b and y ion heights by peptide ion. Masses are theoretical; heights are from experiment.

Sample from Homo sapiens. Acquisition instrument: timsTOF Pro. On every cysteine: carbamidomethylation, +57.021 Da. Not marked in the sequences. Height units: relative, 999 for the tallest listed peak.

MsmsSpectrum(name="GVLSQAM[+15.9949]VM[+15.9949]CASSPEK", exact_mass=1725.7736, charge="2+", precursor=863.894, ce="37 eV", data=[(270.181, 407, "b3+"), (460.240, 584, "y4+"), (485.272, 446, "b5+"), (547.272, 369, "y5+"), (556.309, 553, "b6+"), (618.309, 999, "y6+"), (703.344, 423, "b7+"), (778.340, 177, "y7+"), (802.413, 338, "b8+"), (925.375, 484, "y8+"), (1242.516, 484, "y11+")])

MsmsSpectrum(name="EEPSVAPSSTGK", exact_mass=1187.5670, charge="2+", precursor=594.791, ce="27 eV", data=[(259.092, 500, "b2+"), (542.246, 218, "b5+"), (576.299, 999, "y6+"), (613.283, 210, "b6+"), (647.336, 725, "y7+"), (746.404, 201, "y8+"), (833.436, 673, "y9+"), (930.489, 302, "y10+")])

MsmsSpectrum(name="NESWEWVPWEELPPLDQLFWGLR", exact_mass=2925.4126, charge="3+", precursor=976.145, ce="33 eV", data=[(331.125, 225, "b3+"), (345.224, 525, "y3+"), (460.261, 238, "y7++"), (517.204, 225, "b4+"), (531.304, 361, "y4+"), (622.843, 287, "y10++"), (646.247, 243, "b5+"), (671.369, 999, "y11++"), (678.372, 72, "y5+"), (727.911, 405, "y12++"), (791.456, 220, "y6+"), (792.433, 284, "y13++"), (832.326, 353, "b6+"), (919.515, 213, "y7+"), (931.394, 392, "b7+"), (998.520, 351, "y16++"), (1028.447, 190, "b8+"), (1034.542, 223, "y8+"), (1048.054, 271, "y17++"), (1214.526, 243, "b9+"), (1244.679, 195, "y10+"), (1341.731, 195, "y11+"), (1343.569, 120, "b10+"), (1585.696, 290, "b12+")])

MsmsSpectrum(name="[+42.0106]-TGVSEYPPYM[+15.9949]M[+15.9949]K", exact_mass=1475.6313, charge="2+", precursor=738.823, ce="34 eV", data=[(300.155, 999, "b3+"), (679.293, 331, "b6+"), (798.352, 741, "y6+"), (873.399, 536, "b8+"), (1177.490, 105, "y9+")])